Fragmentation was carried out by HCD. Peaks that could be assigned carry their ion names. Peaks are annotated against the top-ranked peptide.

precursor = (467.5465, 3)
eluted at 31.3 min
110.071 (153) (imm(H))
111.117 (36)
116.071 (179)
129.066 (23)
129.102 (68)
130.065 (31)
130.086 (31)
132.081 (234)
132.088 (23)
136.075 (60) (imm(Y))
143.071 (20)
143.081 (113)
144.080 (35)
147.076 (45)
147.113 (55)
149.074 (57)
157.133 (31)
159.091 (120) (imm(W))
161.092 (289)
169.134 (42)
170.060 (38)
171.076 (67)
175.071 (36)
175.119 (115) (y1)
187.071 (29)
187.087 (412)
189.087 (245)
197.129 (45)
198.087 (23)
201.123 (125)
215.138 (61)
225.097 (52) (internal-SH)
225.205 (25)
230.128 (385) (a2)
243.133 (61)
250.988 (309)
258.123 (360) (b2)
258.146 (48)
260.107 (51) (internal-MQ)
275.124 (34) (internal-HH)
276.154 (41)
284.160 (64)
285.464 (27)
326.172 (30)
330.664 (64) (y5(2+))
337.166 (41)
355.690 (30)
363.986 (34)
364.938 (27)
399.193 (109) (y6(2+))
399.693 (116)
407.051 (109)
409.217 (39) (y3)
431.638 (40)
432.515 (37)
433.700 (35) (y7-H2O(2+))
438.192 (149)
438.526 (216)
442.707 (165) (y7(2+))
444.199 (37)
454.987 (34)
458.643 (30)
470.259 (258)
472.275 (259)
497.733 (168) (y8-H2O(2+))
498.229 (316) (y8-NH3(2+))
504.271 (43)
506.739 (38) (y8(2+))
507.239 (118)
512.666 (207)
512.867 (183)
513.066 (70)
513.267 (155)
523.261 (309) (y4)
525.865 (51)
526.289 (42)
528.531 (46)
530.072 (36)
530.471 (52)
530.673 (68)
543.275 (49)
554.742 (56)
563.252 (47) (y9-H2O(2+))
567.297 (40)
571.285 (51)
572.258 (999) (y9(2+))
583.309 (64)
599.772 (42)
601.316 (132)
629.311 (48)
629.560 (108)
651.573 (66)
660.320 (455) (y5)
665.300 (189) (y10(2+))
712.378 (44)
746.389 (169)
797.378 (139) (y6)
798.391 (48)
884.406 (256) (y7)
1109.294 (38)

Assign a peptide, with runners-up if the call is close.
AWMQSHHNAYR (99%)

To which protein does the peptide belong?
Gem-associated protein 8 (GEMIN8, Q9NWZ8), residues 33 to 43.

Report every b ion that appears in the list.
b2.

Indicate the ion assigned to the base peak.
The ion y9(2+) accounts for m/z 572.258: the last 9 residues (MQSHHNAYR), charge 2+.